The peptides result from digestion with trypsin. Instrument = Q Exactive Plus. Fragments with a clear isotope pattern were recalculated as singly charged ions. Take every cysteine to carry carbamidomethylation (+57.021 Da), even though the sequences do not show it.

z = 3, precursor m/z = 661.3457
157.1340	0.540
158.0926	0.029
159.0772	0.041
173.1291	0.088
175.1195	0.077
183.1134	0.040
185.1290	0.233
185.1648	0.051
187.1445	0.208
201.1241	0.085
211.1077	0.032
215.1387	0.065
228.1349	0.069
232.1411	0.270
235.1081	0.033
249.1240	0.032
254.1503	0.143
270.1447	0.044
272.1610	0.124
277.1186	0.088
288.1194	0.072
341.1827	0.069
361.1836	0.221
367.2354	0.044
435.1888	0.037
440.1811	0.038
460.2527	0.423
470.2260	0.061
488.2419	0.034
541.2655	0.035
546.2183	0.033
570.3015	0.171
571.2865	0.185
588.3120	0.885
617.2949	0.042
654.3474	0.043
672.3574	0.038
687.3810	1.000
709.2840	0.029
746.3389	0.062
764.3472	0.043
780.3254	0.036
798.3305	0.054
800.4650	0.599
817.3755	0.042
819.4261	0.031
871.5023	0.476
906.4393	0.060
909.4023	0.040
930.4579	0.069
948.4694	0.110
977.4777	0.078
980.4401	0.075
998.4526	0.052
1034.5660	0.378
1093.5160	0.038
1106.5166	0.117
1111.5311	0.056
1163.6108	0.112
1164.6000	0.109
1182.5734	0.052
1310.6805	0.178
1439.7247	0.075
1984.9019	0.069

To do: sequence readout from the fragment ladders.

Precursor record: m/z 661.3457 | charge 3+ | neutral mass 1981.015 Da.

Series: y; read from: C-terminus; start: water plus a proton (19.018):
y1 175.1195: +156.1017 = R
y2 232.1411: +57.0216 = G
y3 361.1836: +129.0425 = E
y4 460.2527: +99.0691 = V
y5 588.3120: +128.0593 = Q
y6 687.3810: +99.0690 = V
y7 800.4650: +113.0840 = L/I
y8 871.5023: +71.0373 = A
y9 1034.5660: +163.0637 = Y
y10 1163.6108: +129.0448 = E
y11 1310.6805: +147.0697 = F
y12 1439.7247: +129.0442 = E
Whole peptide (MH+) minus the last y ion: 542.30 = a gap (residues unknown)

With a proton (1.007) as the starting point, the b ladder from the N-terminus reads:
b2 185.1290: +184.1217 = a mass that would fit A + L/I
b3 272.1610: +87.0320 = S
b? 672.3574: +400.1964 = a gap (residues unknown)
b? 819.4261: +147.0687 = F
b? 948.4694: +129.0433 = E
b? 1111.5311: +163.0617 = Y
b? 1182.5734: +71.0423 = A

The complement of y 1439.7247 lies 271.14 from b 272.1610: a mass that would fit D + R

Partial sequence: [184.1217 Da]S[271.14 Da]EFEYALVQVEGR. Any L could be I.

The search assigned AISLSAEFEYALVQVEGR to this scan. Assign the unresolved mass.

AI accounts for the 184.1217 gap (calc. 184.121).
LSA accounts for the 271.14 gap (calc. 271.153).
Peptide mass: 1981.016 Da (calculated).

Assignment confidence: 0.99
Fragment assignments: 157.13 (a2), 158.09 (y1-NH3), 159.08 (int. SA), 173.13 (int. IS-CO), 175.12 (y1), 183.11 (int. IS-H2O), 185.13 (b2), 201.12 (int. IS), 228.13 (int. VQ), 232.14 (y2), 235.11 (int. YA), 249.12 (int. EF-CO), 254.15 (b3-H2O), 272.16 (b3), 277.12 (int. EF), 288.12 (int. SAE), 361.18 (y3), 367.24 (b4-H2O), 435.19 (int. SAEF), 440.18 (int. FEY), 460.25 (y4), 570.30 (y5-H2O), 571.29 (y5-NH3), 588.31 (y5), 654.35 (b7-H2O), 672.36 (b7), 687.38 (y6), 800.47 (y7), 819.43 (b8), 871.50 (y8), 930.46 (b9-H2O), 948.47 (b9), 1034.57 (y9), 1093.52 (b10-H2O), 1111.53 (b10), 1163.61 (y10), 1182.57 (b11), 1310.68 (y11), 1439.72 (y12)